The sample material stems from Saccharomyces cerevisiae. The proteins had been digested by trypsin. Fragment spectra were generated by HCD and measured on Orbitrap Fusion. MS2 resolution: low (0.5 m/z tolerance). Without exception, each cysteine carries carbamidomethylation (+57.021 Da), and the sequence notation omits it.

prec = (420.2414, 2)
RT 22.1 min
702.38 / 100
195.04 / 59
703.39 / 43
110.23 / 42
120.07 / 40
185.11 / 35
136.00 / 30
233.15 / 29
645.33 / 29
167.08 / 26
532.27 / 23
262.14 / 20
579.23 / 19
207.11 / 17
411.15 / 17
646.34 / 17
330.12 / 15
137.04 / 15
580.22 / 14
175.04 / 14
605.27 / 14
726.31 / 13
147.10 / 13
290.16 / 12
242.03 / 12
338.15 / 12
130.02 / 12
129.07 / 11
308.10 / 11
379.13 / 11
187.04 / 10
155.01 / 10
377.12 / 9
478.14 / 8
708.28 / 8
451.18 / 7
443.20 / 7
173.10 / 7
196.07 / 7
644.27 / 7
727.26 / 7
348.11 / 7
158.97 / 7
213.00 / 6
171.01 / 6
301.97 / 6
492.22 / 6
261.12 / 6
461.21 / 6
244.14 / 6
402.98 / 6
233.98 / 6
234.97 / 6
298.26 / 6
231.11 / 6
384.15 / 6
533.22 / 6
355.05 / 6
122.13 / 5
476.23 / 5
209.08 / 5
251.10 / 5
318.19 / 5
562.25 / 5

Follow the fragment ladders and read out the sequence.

Precursor m/z = 420.2414, charge = 2+, neutral mass = 838.468 Da.

The y ladder begins at 19.018 (water plus a proton) and is read from the C-terminus:
y(n) 185.11: +166.09 = a gap of unknown composition
y(n) 348.11: +163.00 = Y
y(n) 461.21: +113.10 = L/I
y(n) 532.27: +71.06 = A
y(n) 645.33: +113.06 = L/I
y(n) 702.38: +57.05 = G
MH+ - last y ion: 137.10 = H

b series | from N-terminus | start H+ (1.007):
b2 195.04: +194.03 = maybe G + H, or P + P; order not shown
b3 308.10: +113.06 = L/I
b4 379.13: +71.03 = A
b5 492.22: +113.09 = L/I
Gap from the last b ion to MH+ - H2O: 329.24 = a gap of unknown composition

Putting the steps together: HGLALY<gap 166.09>. This is not a full sequence. Read L as L or I.

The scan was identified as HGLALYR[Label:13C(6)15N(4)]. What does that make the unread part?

- R[Label:13C(6)15N(4)]: calculated 166.109, observed 166.09
Peptide mass: 838.469 Da (calculated).

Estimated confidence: high
Identified fragments: 185.11 y1 | 348.11 y2 | 461.21 y3 | 532.27 y4 | 645.33 y5 | 702.38 y6 | 195.04 b2 | 308.10 b3 | 379.13 b4 | 492.22 b5 | 330.12 y2-H2O | 443.20 y3-H2O | 290.16 b3-H2O | 167.08 a2 or y1-H2O | 411.15 parent-H2O 2+ | 136.00 Y immonium | 533.22 y4 isotope | 703.39 y6 isotope